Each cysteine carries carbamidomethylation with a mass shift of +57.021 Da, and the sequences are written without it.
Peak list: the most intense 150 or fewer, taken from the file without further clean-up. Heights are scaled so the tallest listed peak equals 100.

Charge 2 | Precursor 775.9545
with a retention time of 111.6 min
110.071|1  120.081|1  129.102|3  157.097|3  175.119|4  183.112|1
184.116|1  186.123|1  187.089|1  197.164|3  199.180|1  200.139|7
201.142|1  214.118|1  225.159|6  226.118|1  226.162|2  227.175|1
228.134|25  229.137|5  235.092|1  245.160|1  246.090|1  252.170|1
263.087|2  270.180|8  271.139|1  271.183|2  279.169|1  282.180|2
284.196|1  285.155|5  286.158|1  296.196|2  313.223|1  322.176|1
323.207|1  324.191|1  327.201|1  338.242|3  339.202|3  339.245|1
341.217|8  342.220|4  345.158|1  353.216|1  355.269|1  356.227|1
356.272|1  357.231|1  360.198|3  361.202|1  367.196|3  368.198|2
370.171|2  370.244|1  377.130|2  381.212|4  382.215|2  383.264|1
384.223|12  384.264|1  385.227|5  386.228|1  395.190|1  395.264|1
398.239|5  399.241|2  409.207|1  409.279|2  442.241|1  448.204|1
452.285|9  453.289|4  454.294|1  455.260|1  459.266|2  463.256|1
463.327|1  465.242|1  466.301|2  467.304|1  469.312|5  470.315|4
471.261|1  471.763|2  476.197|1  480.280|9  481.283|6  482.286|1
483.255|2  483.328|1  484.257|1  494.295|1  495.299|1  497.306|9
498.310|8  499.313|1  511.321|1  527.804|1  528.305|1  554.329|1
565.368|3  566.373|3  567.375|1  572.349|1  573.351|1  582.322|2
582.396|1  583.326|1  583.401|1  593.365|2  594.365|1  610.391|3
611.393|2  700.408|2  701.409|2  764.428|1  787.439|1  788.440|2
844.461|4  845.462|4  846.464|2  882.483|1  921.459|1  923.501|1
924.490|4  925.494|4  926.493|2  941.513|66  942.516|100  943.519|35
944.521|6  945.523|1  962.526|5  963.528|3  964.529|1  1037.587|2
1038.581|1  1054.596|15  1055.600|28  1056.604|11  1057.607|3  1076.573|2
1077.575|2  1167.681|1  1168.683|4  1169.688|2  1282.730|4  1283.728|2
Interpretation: GVINILPGSGALVGQR
Probability correct: 0.99
PTMs: none | Molecular formula: C68H119N21O20 | Explained intensity: 40% | Backbone bonds with an ion: 12 of 15 | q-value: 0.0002 | Observed mass: 1549.894 Da
Fragment assignments:
y10	941.51
y11	1054.60
b4	384.22
b5	497.31
b5-NH3	480.28
int INI	341.22
b3	270.18
b5-NH3 iso1	481.28
b11-NH3	962.53
int VGQ	285.16
a5	469.31
int LVGQ	398.24
b4 iso1	385.23
y9	844.46
y9 iso1	845.46
y10-NH3	924.49
y10-NH3 iso1	925.49
int INI iso1	342.22
y1	175.12
b2	157.10
b11-NH3 iso1	963.53
b4-NH3	367.20
a2	129.10
b6	610.39
y3	360.20
b3 iso1	271.18
int LVGQ iso1	399.24
int PGSGAL	483.26
y7	700.41
y4	459.27
b6 iso1	611.39
b6-NH3	593.37
int PGSGA	370.17
y10-NH3 iso2	926.49
y9 iso2	846.46
a4	356.23
y5	572.35
int PGSGAL iso1	484.26
y12	1167.68
y8	787.44
y10 2+	471.26
int VIN	327.20
b6-NH3 iso1	594.37
y10-H2O	923.50
a6	582.40
b11-NH3 iso2	964.53
int ALV	284.20
y5 iso1	573.35
y11 2+	527.80
y3 iso1	361.20
int VGQ iso1	286.16
y11 2+ iso1	528.31
b3-H2O	252.17
b4 iso2	386.23
b5-NH3 iso2	482.29
a4 iso1	357.23
y4-NH3	442.24

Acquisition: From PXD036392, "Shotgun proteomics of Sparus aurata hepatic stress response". The sample originates from Sparus aurata. The sample: material: liver; trial: hypoxia; time: 48 h. The protease here was trypsin. Tandem mass spectra were obtained on Q Exactive.